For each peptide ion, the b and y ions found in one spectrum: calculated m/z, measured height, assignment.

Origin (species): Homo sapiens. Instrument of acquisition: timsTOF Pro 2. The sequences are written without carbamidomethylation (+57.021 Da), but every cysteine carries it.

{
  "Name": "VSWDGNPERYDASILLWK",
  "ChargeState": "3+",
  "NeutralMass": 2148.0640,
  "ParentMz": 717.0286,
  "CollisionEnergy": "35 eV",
  "mz": [1025.505,981.989,888.949,831.436,830.513,802.925,745.904,672.444,632.856,559.360,545.235,488.214,446.276],
  "i": [12.8,100.0,75.6,12.8,51.2,53.5,23.3,15.1,26.7,26.7,34.9,11.6,97.7],
  "ion": ["y17^2","y16^2","y15^2","y14^2","y7","y13^2","y12^2","y5","y10^2","y4","b5","b4","y3"]
}

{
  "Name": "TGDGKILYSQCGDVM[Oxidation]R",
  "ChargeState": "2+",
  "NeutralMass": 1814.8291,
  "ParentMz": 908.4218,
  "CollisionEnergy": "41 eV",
  "mz": [1131.456,848.451,685.388,536.250,421.223],
  "i": [71.8,28.2,100.0,25.6,89.7],
  "ion": ["y9","b8","b7","y4","y3"]
}

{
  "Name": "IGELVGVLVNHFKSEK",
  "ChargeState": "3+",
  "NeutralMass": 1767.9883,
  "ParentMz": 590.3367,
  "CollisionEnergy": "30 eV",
  "mz": [1356.763,1278.720,1257.695,1101.605,988.521,889.453,828.459,775.410,735.427,678.885,638.351,629.351,569.329,551.306,494.764,491.282,445.230,363.187,300.155],
  "i": [46.2,71.2,92.5,61.2,15.0,12.5,18.8,13.7,12.5,90.0,33.7,61.2,65.0,75.0,36.3,68.8,31.2,100.0,28.8],
  "ion": ["y12","b12","y11","y9","y8","y7","y15^2","y6","y13^2","y12^2","y5","y11^2","b6","y9^2","y8^2","y4","y7^2","y3","b3"]
}

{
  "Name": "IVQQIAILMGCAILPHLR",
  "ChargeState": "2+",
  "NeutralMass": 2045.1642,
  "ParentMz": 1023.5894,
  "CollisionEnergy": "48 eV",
  "mz": [1577.902,1464.818,1411.780,1393.781,1280.697,1167.613,1036.572,1010.607,979.551,879.566,819.520,766.482,653.398,635.399,582.361,522.315,469.277,425.262,341.218,288.203,213.160],
  "i": [12.4,13.4,19.6,36.6,23.7,36.1,26.3,5.2,18.6,16.5,34.5,20.6,28.9,33.5,46.9,100.0,44.8,12.9,30.9,24.7,27.3],
  "ion": ["y14","y13","b13","y12","y11","y10","y9","b9","y8","b8","y7","b7","b6","y5","b5","y4","b4","y3","b3","y2","b2"]
}

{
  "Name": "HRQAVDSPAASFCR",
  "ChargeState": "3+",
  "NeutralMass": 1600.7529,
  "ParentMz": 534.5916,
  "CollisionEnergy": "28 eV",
  "mz": [1010.436,895.409,808.377,794.390,711.324,707.358,640.287,569.250,482.218,481.744,446.225,422.226,404.692,397.699,354.183,335.150],
  "i": [30.3,27.6,27.6,13.2,67.1,63.1,26.3,57.9,67.1,36.8,69.7,61.9,67.1,48.7,39.5,100.0],
  "ion": ["y9","y8","y7","b7","y6","b6","y5","y4","y3","b9^2","b8^2","b3","y7^2","b7^2","b6^2","y2"]
}

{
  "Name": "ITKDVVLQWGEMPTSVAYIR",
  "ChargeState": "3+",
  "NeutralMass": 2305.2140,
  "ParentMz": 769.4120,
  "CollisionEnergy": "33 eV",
  "mz": [1409.688,1400.724,1269.684,1223.609,1166.587,1140.641,1097.072,1083.620,1037.545,982.501,906.504,897.540,875.453,843.432,825.919,809.452,769.482,769.377,749.392,708.404,705.348,700.866,656.398,635.346,621.372,612.308,583.797,570.824,557.329,542.313,522.303,519.276,458.261,453.756,451.266,449.274,385.245,343.234,288.203],
  "i": [12.3,19.0,15.2,17.5,10.4,17.1,25.3,10.8,19.3,4.1,74.4,22.3,10.0,8.6,5.2,15.6,23.8,21.9,30.9,17.8,32.3,8.9,26.8,27.9,16.7,3.7,13.8,22.3,32.7,21.9,30.5,29.4,11.9,100.0,22.3,16.4,27.5,15.2,19.0],
  "ion": ["y12","b12","b11","y11","y10","b10","y19^2","b9","y9","y17^2","y8","b8","y15^2","b15^2","y14^2","y7","b7","y13^2","b13^2","y6","y12^2","b12^2","b6","b11^2","y5","y11^2","y10^2","b10^2","b5","b9^2","y4","y9^2","b4","y8^2","y3","b8^2","b7^2","b3","y2"]
}

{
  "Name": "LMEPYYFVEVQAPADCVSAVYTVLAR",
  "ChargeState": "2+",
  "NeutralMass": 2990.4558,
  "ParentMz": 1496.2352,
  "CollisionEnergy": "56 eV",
  "mz": [1638.787,1521.773,1470.697,1271.602,1172.533,1043.491,944.422,821.488,797.354,559.356],
  "i": [95.1,29.3,26.8,90.2,26.8,56.1,53.7,100.0,29.3,26.8],
  "ion": ["b14","y14","b12","b10","b9","b8","b7","y7","b6","y5"]
}

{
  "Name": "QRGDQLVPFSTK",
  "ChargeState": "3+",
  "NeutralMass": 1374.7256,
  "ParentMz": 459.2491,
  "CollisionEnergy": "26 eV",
  "mz": [698.358,678.382,585.274,579.314,546.290,482.261,457.215,342.188,335.193,290.160,285.167,248.160],
  "i": [31.9,12.1,68.1,100.0,48.3,54.9,92.3,46.1,72.5,72.5,49.4,97.8],
  "ion": ["b6","y6","b5","y5","y10^2","y4","b4","b3","y3","y5^2","b2","y2"]
}

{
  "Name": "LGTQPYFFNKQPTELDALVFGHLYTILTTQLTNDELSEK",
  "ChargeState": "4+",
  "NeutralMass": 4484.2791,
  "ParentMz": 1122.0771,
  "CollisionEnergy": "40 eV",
  "mz": [1604.839,1554.316,1497.774,1491.754,1441.232,1417.745,1390.708,1378.670,1324.668,1277.622,1211.629,1176.574,1155.594,1088.560,1082.060,1048.516,1032.526,935.432,834.384,720.341,711.364,689.838,660.335,639.315,605.314,524.761,476.271,468.219,400.219,363.187,276.155],
  "i": [31.2,57.1,29.9,53.2,14.3,50.6,27.3,26.0,40.3,16.9,32.5,54.5,15.6,36.4,19.5,48.0,37.7,63.6,61.0,55.9,74.0,90.9,52.0,31.2,22.1,92.2,35.1,14.3,45.5,100.0,71.4],
  "ion": ["y14","b27^2","b26^2","y13","b25^2","y25^2","b24^2","y12","b11","y11","y21^2","y10","b20^2","y19^2","b19^2","y9","b18^2","y8","y7","y6","b12^2","y12^2","b6","y11^2","y5","y9^2","y4","y8^2","b4","y3","y2"]
}

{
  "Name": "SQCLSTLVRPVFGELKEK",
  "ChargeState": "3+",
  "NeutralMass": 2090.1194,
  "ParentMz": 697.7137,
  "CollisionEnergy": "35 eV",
  "mz": [1602.921,1046.588,938.522,908.493,889.445,858.506,801.964,758.448,707.924,677.292,651.382,601.848,523.277,517.334,489.213,404.250,376.129,276.155,216.098],
  "i": [27.6,35.5,100.0,13.2,15.8,64.5,63.1,67.1,57.9,85.5,77.6,15.8,13.2,79.0,81.6,72.4,35.5,75.0,60.5],
  "ion": ["y14","y9","y16^2","b16^2","b8","y15^2","y14^2","y13^2","y12^2","b6","y11^2","y10^2","b9^2","y4","b4","y3","b3","y2","b2"]
}

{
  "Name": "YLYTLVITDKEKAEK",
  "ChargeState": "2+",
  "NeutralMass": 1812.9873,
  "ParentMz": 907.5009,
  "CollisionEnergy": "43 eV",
  "mz": [1537.847,1467.809,1374.784,1339.714,1273.736,1210.672,1160.652,1061.584,948.500,866.502,847.452,753.418,732.425,654.350,604.330,541.266,475.287,440.218,347.193,277.155],
  "i": [17.7,17.7,82.3,17.7,17.7,48.4,38.7,88.7,50.0,17.7,32.3,38.7,16.1,50.0,61.3,69.3,46.8,37.1,40.3,100.0],
  "ion": ["y13","b12","y12","b11","y11","b10","y10","y9","y8","b7","y7","b6","y6","b5","y5","b4","y4","b3","y3","b2"]
}

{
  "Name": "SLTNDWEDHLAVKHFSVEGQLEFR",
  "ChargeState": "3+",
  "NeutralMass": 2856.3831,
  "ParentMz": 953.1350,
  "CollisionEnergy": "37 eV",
  "mz": [1509.733,1381.638,1348.664,1342.143,1278.617,1221.595,1071.042,1064.537,1055.005,990.484,961.390,949.008,897.434,878.437,749.394,674.836,564.314,451.230,322.187],
  "i": [13.6,53.4,27.3,37.5,48.9,33.0,29.5,30.7,11.4,100.0,51.1,85.2,86.4,25.0,94.3,47.7,12.5,48.9,71.6],
  "ion": ["b13","b12","y11","b23^2","y21^2","y20^2","y18^2","y9","b18^2","b17^2","b8","y16^2","b15^2","y7","y6","y11^2","y4","y3","y2"]
}